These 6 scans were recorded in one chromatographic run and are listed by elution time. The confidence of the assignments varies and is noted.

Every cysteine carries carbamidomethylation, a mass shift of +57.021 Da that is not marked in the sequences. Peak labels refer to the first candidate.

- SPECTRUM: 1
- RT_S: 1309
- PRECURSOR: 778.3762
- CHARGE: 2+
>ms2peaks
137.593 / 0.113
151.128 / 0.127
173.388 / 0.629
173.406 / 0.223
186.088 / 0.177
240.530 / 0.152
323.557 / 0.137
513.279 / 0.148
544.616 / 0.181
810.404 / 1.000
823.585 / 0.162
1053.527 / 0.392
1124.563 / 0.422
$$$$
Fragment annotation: 810.40: y7; 1053.53: y10; 1124.56: y11; 186.09: b2
Potential peptides:
1. GQVM[+15.9949]AGSVPSTSQYK (confidence 0.90)
Elemental formula: C65H106N18O24S
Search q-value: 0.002
Species: Ferrimicrobium acidiphilum

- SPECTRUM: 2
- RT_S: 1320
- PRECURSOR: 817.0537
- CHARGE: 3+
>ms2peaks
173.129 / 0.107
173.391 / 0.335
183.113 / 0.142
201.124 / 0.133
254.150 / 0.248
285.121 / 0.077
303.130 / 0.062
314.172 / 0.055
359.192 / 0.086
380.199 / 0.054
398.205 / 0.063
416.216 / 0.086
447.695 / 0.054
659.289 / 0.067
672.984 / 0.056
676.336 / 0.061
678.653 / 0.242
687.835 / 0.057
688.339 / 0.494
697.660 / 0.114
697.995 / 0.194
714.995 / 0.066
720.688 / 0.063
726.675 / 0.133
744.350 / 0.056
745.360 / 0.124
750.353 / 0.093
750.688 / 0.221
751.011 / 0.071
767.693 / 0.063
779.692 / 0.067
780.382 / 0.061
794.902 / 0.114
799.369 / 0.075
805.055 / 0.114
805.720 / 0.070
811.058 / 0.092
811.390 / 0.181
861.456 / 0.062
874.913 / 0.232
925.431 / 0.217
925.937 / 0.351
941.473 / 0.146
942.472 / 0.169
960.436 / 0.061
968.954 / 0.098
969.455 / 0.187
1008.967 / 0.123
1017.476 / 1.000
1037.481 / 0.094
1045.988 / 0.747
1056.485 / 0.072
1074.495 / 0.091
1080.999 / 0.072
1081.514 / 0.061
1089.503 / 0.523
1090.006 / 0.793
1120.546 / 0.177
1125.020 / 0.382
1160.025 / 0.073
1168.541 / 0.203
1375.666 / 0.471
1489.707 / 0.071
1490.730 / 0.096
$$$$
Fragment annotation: 861.46: y8; 1120.55: y11; 1375.67: y14; 688.34: y14^2+; 1489.71: y15; 745.36: y15^2+; 794.90: y16^2+; 874.91: y17^2+; 925.43: y18^2+; 968.95: y19^2+; 1017.48: y20^2+; 1045.99: y21^2+; 1089.50: y22^2+; 726.68: y22^3+; 1125.02: y23^2+; 750.35: y23^3+; 1168.54: y24^2+; 201.12: b2; 359.19: b4; 416.22: b5; 960.44: b10; 1074.50: b11; 1008.97: y20-NH3^2+; 1037.48: y21-NH3^2+; 1081.00: y22-NH3^2+; 1160.03: y24-NH3^2+; 183.11: b2-H2O; 254.15: b3-H2O; 398.21: b5-H2O; 1056.49: b11-H2O; 173.13: a2; 811.06: precursor-H2O^3+; 811.39: precursor-NH3^3+; 303.13: int(SASG); 750.69: y23^3+ M+1; 925.94: y18^2+ M+1; 969.46: y19^2+ M+1; 1090.01: y22^2+ M+1
Potential peptides:
1. LSASGPSTCVNPGTGSN[+0.9840]QCGAGIKK (confidence 0.80)
2. LSASGPSTCVNPGTGSNQ[+0.9840]CGAGIKK (confidence 0.15)
The site of the modification is ambiguous.
Species: Ferrimicrobium acidiphilum

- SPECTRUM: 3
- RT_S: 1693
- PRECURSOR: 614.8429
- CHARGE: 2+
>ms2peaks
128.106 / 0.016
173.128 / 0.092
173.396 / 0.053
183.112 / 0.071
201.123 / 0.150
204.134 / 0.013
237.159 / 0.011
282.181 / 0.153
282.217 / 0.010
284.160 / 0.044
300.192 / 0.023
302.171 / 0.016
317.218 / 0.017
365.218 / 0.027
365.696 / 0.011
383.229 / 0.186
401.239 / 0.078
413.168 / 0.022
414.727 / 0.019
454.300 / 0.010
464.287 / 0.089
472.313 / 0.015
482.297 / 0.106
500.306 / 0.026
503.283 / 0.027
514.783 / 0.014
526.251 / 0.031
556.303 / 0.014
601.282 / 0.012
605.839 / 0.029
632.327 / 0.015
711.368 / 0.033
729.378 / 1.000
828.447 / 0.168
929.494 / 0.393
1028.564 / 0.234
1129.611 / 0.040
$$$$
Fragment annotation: 204.13: y2; 317.22: y3; 503.28: y5; 632.33: y6; 729.38: y7; 828.45: y8; 414.73: y8^2+; 929.49: y9; 1028.56: y10; 514.78: y10^2+; 1129.61: y11; 201.12: b2; 300.19: b3; 401.24: b4; 500.31: b5; 711.37: y7-H2O; 556.30: y11-H2O^2+; 183.11: b2-H2O; 282.18: b3-H2O; 383.23: b4-H2O; 482.30: b5-H2O; 173.13: a2; 472.31: a5; 605.84: precursor-H2O^2+; 284.16: int(TVT-H2O); 302.17: int(TVT); 413.17: int(PQ[+0.9840]GE); 526.25: int(PQ[+0.9840]GEL)
Potential peptides:
1. VTVTVPQ[+0.9840]GELGK (confidence 0.99)
Elemental formula: C54H93N13O19
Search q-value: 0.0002
Species: Ferrimicrobium acidiphilum

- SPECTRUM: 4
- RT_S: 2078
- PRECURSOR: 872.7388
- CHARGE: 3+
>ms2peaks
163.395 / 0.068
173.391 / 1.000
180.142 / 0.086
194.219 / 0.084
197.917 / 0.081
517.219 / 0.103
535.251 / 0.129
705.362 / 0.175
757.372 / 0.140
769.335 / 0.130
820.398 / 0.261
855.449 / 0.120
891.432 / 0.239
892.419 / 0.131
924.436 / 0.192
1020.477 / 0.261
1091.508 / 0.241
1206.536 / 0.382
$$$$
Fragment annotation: 535.25: y4; 705.36: y6; 820.40: y7; 891.43: y8; 1020.48: y9; 1091.51: y10; 1206.54: y11; 924.44: y17^2+; 769.34: b8
Potential peptides:
1. LSGSSSSYPTTQTLDAQ[+0.9840]AN[+0.9840]GLCLDK (confidence 0.90)
Elemental formula: C108H174N28O45S
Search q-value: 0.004
Species: Ferrimicrobium acidiphilum

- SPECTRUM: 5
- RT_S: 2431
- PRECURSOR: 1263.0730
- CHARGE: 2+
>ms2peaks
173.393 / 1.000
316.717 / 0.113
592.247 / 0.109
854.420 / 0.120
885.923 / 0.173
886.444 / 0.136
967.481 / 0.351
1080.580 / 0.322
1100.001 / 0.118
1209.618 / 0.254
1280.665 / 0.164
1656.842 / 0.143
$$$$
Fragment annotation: 592.25: y5; 854.42: b8; 967.48: b9; 1080.58: b10; 1209.62: b11; 1280.67: b12; 885.92: b16^2+
Potential peptides:
1. IGHFAEAQILEAM[+15.9949]EVDYIDESE (confidence 0.90)
Elemental formula: C110H165N25O41S
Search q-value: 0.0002
Species: Ferrimicrobium acidiphilum

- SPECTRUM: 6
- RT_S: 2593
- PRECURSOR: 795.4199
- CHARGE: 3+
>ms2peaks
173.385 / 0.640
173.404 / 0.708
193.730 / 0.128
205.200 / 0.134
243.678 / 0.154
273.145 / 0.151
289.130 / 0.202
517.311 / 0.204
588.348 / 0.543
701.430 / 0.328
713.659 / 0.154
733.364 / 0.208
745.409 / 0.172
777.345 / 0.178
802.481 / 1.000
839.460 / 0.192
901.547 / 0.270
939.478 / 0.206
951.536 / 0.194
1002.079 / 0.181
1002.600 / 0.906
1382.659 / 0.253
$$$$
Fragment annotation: 517.31: y4; 588.35: y5; 701.43: y6; 802.48: y7; 901.55: y8; 1002.60: y9; 289.13: b2; 951.54: b8; 733.36: b13-H2O^2+
Potential peptides:
1. CKPPLELICDGVTVTLATQLR (confidence 0.90)
Elemental formula: C103H178N28O32S2
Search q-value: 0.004
Species: Ferrimicrobium acidiphilum

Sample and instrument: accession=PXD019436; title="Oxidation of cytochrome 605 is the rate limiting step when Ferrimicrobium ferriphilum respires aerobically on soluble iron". This sample is of Ferrimicrobium acidiphilum DSM 19497 origin. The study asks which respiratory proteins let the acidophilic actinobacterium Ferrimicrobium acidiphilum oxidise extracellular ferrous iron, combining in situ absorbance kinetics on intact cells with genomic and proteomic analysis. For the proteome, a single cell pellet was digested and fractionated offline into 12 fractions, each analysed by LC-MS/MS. Conditions of this sample: run type: fraction series; strain: DSM 19497; material: cells; fraction: basic reverse phase fraction 06. The peptides come from proteins digested with trypsin. Instrument: Orbitrap Fusion, HCD.